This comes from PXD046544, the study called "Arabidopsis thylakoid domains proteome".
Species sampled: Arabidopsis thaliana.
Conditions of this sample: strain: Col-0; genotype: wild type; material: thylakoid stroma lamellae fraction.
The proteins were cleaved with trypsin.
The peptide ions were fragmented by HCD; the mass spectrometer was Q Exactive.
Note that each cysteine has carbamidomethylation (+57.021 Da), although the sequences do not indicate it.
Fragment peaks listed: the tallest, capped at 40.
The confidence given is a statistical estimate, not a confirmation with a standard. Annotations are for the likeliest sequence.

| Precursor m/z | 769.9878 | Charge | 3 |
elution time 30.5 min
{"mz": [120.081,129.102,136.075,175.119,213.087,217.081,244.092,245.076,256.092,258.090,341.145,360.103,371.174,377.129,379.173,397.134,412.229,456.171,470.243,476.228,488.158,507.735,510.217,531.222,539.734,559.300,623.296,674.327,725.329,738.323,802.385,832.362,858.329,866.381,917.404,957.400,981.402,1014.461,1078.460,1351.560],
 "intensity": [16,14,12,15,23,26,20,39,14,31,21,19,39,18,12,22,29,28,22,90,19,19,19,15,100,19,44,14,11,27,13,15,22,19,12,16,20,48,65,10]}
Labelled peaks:
y1 +R: 175.119
y3 +GM[Oxidation]: 379.173
y4 +P: 476.228
y5 +F: 623.296
y6 +D: 738.323
y7 +Q: 866.381
y8 +D: 981.402
y9 +P: 1078.460
y9++: 539.734
y12 +GSE: 1351.560
b2 +DE: 245.076
b3 +D: 360.103
b4 +Q: 488.158
b7 +PCI: 858.329
b8 +V: 957.400
y4-CH4SO: 412.229
y5-CH4SO: 559.300
y6-CH4SO: 674.327
y7-CH4SO: 802.385
y8-CH4SO: 917.404
y9-CH4SO: 1014.461
y9-CH4SO++: 507.735
y9-NH3++: 531.222
a2: 217.081
PD internal: 213.087
DQ internal: 244.092
PC internal: 258.090
DQP internal: 341.145
PCI internal: 371.174
PDQD internal: 456.171
PCIV internal: 470.243
imm F: 120.081
Ranked matches:
* DEDQPCIVGSEPDQDFPGM[Oxidation]R (0.99)
Molecular formula: C94H142N26O38S2; Error: -0.2 ppm